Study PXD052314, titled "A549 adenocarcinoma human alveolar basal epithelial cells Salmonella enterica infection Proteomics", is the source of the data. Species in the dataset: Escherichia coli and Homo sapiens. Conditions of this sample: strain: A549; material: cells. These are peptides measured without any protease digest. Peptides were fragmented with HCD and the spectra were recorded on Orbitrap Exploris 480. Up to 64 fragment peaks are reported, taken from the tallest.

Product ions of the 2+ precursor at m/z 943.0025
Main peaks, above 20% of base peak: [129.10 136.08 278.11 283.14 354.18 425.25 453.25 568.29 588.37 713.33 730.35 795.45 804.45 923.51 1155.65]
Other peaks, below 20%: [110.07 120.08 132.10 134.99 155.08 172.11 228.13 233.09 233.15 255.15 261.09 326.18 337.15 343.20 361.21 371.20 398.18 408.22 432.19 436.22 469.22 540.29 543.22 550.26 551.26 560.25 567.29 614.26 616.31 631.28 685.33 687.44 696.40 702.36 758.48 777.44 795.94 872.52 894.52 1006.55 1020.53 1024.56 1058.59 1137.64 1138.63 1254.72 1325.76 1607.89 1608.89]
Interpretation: YNPGQAVPWNAVKVQTL
Chance of being right: 0.99
Chemical formula: C87H133N23O24
Calculated monoisotopic mass: 1883.9894 Da
Matched intensity: 75%
Cleavages seen: 12 of 16
From protein: Cell cycle and apoptosis regulator protein 2 (CCAR2, Q8N163)
Position in protein: 100-116
Protein's organism: Homo sapiens
Observed mass: 1883.990 Da
Fragment ions:
132.10 → y1
136.08 → imm. Y
155.08 → internal-PG
228.13 → internal-VQ
233.15 → y2
261.09 → b2-NH3
278.11 → b2
283.14 → internal-PGQ
343.20 → y3-H2O
354.18 → internal-PGQA
361.21 → y3
398.18 → internal-PWN
432.19 → b4
453.25 → internal-PGQAV
469.22 → internal-PWNA
543.22 → b5-NH3
560.25 → b5
568.29 → internal-PWNAV
588.37 → y5
614.26 → b6-NH3
631.28 → b6
687.44 → y6
702.36 → a7
713.33 → b7-NH3
730.35 → b7
758.48 → y7
795.45 → y15-H2O++
795.94 → y15-NH3++
804.45 → y15++
872.52 → y8
1137.64 → y10-H2O
1138.63 → y10-NH3
1155.65 → y10
1254.72 → y11
1325.76 → y12
1607.89 → y15
1608.89 → y15 isotope